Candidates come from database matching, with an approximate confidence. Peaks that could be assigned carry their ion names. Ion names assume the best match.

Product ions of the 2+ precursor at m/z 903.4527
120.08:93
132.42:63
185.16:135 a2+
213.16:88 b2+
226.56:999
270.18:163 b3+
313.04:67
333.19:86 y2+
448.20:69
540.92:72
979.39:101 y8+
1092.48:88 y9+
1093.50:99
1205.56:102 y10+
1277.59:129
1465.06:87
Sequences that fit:
* VLGIM[Oxidation]ALLDEGETDWK (probable, 90%)
Mods: oxidation on M5 | Molecular formula: C80H128N18O27S | Calculated mass: 1804.8917 Da | Precursor error: -0.5 ppm | Share of listed intensity explained: 31% | Backbone bonds with an ion: 6 of 15 | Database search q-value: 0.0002 | Neutral mass: 1804.891 Da | Residues the ladder does not order: V1-L2, I4-A6, D9-D14, W15-K16

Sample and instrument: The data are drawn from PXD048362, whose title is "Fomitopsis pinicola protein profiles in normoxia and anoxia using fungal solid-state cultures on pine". Sample source (organism): Fomitopsis pinicola. Protease used: trypsin. MS instrument: Orbitrap Exploris 480.